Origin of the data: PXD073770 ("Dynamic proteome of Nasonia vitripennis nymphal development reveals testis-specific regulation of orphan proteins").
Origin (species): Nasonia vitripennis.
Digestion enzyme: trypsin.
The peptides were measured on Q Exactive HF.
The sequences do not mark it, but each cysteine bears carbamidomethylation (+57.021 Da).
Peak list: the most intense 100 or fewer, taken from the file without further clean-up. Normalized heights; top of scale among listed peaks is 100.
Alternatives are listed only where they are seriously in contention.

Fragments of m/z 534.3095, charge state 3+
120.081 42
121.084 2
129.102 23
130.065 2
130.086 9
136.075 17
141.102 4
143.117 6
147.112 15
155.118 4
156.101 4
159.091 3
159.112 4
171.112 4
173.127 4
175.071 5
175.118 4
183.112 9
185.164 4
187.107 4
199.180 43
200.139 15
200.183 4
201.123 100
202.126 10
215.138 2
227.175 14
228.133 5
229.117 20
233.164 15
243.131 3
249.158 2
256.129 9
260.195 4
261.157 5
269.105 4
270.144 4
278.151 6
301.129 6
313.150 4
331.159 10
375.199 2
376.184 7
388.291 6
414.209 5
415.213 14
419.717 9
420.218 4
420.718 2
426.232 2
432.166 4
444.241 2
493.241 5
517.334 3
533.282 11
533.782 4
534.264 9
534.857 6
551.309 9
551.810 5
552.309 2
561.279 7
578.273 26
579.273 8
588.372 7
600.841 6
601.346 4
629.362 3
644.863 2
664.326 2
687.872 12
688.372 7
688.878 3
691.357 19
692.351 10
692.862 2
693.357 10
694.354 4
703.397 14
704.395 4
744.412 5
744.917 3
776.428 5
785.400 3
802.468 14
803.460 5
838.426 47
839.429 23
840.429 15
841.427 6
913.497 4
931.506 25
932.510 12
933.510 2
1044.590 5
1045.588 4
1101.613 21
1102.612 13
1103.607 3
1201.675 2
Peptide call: ILSSVGIEVDAEKLK
Match probability: 99%
Mods: none | Matched intensity: 34% | Cleavages seen: 13 of 14 | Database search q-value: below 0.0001 | Taxon: Nasonia vitripennis
Labelled peaks: y1-H2O (129.10) | y1-NH3 (130.09) | y1 (147.11) | a2 (199.18) | a2 iso1 (200.18) | b2 (227.18) | y2 (260.20) | int(SSVG) (331.16) | y3 (388.29) | y4 (517.33) | y10^2 (551.31) | y10^2 iso1 (551.81) | y10^2 iso2 (552.31) | y5 (588.37) | y11^2 (600.84) | y11^2 iso1 (601.35) | y13^2 (687.87) | y13^2 iso1 (688.37) | y13^2 iso2 (688.88) | y6 (703.40) | y6 iso1 (704.40) | y14^2 (744.41) | y14^2 iso1 (744.92) | y7 (802.47) | y8-H2O (913.50) | y8 (931.51) | y8 iso1 (932.51) | y8 iso2 (933.51) | y9 (1044.59) | y9 iso1 (1045.59) | y10 (1101.61) | y10 iso1 (1102.61) | y10 iso2 (1103.61)
Another precursor seems to contribute: DIFIYHMK (2+), giving b2 (229.12) | y2 (278.15) | b3 (376.18) | y3 (415.21) | y4 (578.27) | y5 (691.36) | y6 (838.43)